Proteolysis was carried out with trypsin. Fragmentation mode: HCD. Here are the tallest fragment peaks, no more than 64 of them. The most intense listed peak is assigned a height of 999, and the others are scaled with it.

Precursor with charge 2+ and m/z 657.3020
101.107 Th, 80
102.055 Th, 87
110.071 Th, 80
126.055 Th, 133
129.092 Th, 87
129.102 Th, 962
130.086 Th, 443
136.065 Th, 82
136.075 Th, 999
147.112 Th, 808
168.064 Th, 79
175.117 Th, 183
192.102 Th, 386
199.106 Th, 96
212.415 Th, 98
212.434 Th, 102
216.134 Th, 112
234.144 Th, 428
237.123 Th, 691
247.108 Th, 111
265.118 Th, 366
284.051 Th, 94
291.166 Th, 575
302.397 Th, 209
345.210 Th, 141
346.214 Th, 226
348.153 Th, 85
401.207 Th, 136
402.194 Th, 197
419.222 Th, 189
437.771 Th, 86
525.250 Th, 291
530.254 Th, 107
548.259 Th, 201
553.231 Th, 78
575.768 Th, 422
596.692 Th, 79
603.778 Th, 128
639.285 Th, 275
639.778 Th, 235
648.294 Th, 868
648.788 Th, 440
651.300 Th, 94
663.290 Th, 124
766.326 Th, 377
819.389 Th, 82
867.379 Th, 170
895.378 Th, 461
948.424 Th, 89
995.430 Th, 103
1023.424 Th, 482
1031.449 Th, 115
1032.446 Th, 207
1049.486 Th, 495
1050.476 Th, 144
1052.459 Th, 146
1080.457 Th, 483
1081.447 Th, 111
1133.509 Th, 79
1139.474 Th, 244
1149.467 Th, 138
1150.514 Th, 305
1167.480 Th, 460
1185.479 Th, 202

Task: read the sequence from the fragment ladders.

The precursor has m/z 657.3020 and charge 2+, which gives a neutral mass of 1312.589 Da.

For the y series, read from the C-terminus and start from water plus a proton (19.018):
y1 147.112: +128.094 = K
y2 234.144: +87.032 = S
y3 291.166: +57.022 = G
y4 419.222: +128.056 = Q
y5 548.259: +129.037 = E
y6 663.290: +115.031 = D
y7 819.389: +156.099 = R
y8 948.424: +129.035 = E
y9 1049.486: +101.062 = T
From the end of the y ladder to the whole peptide (MH+): 264.11 = tentatively T + Y, order unknown

The b series goes from the N-terminus, and its starting value is a proton (1.007):
b2 265.118: +264.111 = tentatively T + Y, order unknown
b 651.300: +386.182 = a gap, left open
b 766.326: +115.026 = D
b 895.378: +129.052 = E
b 1023.424: +128.046 = Q
b 1080.457: +57.033 = G
b 1167.480: +87.023 = S
Last b ion to whole peptide (MH+, less water): 128.11 = K

From these steps alone: <264.111>TERDEQGSK.

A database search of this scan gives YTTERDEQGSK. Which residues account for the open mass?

264.111 = YT (calculated 264.111)
Peptide mass: 1312.590 Da (calculated).

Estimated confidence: firm, 99%
Explained peaks:
imm. K: 101.107
imm. E: 102.055
y1-H2O: 129.102
y1-NH3: 130.086
imm. Y: 136.075
y1: 147.112
y2-H2O: 216.134
y2: 234.144
a2: 237.123
b2-H2O: 247.108
b2: 265.118
y3: 291.166
b3-H2O: 348.153
y4-H2O: 401.207
y4-NH3: 402.194
y4: 419.222
y9 2+: 525.250
y5-H2O: 530.254
y5: 548.259
y10 2+: 575.768
parent-H2O 2+: 648.294
parent-NH3 2+: 648.788
b5: 651.300
y6: 663.290
b6: 766.326
y7: 819.389
a7: 867.379
b7: 895.378
y8: 948.424
a8: 995.430
b8: 1023.424
y9-H2O: 1031.449
y9-NH3: 1032.446
y9: 1049.486
y9 isotope: 1050.476
a9: 1052.459
b9: 1080.457
b9 isotope: 1081.447
y10-NH3: 1133.509
a10: 1139.474
b10-H2O: 1149.467
y10: 1150.514
b10: 1167.480